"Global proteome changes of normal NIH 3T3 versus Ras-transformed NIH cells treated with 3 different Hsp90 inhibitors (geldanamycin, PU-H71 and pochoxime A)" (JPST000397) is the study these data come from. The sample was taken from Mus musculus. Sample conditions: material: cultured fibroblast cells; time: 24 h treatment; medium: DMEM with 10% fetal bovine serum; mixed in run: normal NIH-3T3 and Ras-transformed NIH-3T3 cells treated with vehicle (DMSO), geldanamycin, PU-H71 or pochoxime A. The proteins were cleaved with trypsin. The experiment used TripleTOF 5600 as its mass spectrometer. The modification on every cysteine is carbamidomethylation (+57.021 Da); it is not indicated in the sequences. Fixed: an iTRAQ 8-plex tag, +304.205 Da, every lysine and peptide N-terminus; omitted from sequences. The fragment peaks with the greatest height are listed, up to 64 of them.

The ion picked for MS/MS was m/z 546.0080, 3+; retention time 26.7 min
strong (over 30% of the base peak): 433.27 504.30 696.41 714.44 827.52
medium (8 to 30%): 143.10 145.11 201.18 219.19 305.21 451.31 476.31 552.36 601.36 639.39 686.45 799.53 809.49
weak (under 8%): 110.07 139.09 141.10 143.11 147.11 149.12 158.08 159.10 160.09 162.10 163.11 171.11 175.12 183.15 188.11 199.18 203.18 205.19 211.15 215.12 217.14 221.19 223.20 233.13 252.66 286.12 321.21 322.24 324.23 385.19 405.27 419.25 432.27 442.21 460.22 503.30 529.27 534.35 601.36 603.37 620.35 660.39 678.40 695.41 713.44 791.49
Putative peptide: QAPLLIGSTK
Reliability: 99%
Elemental formula: C60[13C]14H130N18[15N]2O20
Calculated mass: 1635.0181 Da
Intensity explained: 68%
Bonds covered: 9 of 9
Order taken from the database: none
Peak identities: b2 (504.30), b4 (714.44), b1 (433.27), y4 (696.41), b5 (827.52), y1 (451.31), a4 (686.45), a2 (476.31), y5 (809.49), y3 (639.39), a5 (799.53), b3 (601.36), tag ion (305.21), y2 (552.36), a1 (405.27), y4-H2O (678.40), internal IG (171.11), y5-H2O (791.49), y2-H2O (534.35)